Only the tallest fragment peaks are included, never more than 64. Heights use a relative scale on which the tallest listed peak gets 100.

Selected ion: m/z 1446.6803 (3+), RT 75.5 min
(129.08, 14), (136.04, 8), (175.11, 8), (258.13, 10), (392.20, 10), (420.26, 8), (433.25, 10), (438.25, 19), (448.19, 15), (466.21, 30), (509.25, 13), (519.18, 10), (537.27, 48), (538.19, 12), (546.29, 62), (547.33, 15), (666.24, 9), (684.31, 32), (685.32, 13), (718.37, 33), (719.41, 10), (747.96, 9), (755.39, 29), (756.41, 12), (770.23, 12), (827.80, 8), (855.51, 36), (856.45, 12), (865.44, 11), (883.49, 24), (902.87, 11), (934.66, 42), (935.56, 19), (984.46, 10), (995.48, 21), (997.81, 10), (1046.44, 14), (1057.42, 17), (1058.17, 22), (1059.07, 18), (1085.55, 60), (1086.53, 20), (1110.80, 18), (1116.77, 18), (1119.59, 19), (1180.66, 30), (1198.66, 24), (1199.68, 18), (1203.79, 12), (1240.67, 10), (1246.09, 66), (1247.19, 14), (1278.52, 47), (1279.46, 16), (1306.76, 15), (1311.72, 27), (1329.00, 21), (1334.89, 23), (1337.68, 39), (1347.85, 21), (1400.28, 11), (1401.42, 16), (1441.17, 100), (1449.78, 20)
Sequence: EGAAHAFAQYNMDQFTPVKIEGYDDQ[+0.9840]VLITEHGDLGNSR
Match confidence: 55%
Lower-ranked matches: EGAAHAFAQYNMDQFTPVKIEGYDDQVLITEHGDLGNSR at M+1 (40%)
Deamidation and a 13C precursor both add about 1 Da.
From protein: F-actin-capping protein subunit alpha-1 (Capza1, P47753); Taxon: Mus musculus
Peak annotations (first sequence):
(129.08, 14) unassigned, (136.04, 8) imm(Y), (175.11, 8) y1, (258.13, 10) b3, (392.20, 10) unassigned, (420.26, 8) unassigned, (433.25, 10) y4, (438.25, 19) a5, (448.19, 15) b5-H2O, (466.21, 30) b5, (509.25, 13) a6, (519.18, 10) b6-H2O, (537.27, 48) b6, (538.19, 12) b6 M+1, (546.29, 62) y5, (547.33, 15) y5 M+1, (666.24, 9) b7-H2O, (684.31, 32) b7, (685.32, 13) b7 M+1, (718.37, 33) y7, (719.41, 10) y7 M+1, (747.96, 9) unassigned, (755.39, 29) b8, (756.41, 12) b8 M+1, (770.23, 12) unassigned, (827.80, 8) unassigned, (855.51, 36) y8, (856.45, 12) y8 M+1, (865.44, 11) b9-H2O, (883.49, 24) b9, (902.87, 11) unassigned, (934.66, 42) unassigned, (935.56, 19) unassigned, (984.46, 10) y9, (995.48, 21) y18++, (997.81, 10) unassigned, (1046.44, 14) b10, (1057.42, 17) unassigned, (1058.17, 22) unassigned, (1059.07, 18) unassigned, (1085.55, 60) y10, (1086.53, 20) y10 M+1, (1110.80, 18) b20++, (1116.77, 18) y20++, (1119.59, 19) unassigned, (1180.66, 30) y21++, (1198.66, 24) y11, (1199.68, 18) y11 M+1, (1203.79, 12) b22++, (1240.67, 10) unassigned, (1246.09, 66) unassigned, (1247.19, 14) unassigned, (1278.52, 47) y23++, (1279.46, 16) unassigned, (1306.76, 15) unassigned, (1311.72, 27) y12, (1329.00, 21) unassigned, (1334.89, 23) unassigned, (1337.68, 39) y35+++, (1347.85, 21) unassigned, (1400.28, 11) b25++, (1401.42, 16) unassigned, (1441.17, 100) unassigned, (1449.78, 20) unassigned

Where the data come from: Organism(s): Mus musculus. Nuclear extracts, anti-FLAG M2 magnetic bead IP, on-bead trypsin/LysC digestion, C18 StageTip desalting; nano-LC on 50 cm C18 column, 100 min gradient, Orbitrap Fusion with HCD fragmentation and ion trap MS2; label-free quantification. Protease for the digest: trypsin. Instrument: Orbitrap Fusion, HCD. Fragment tolerance: 0.5 m/z.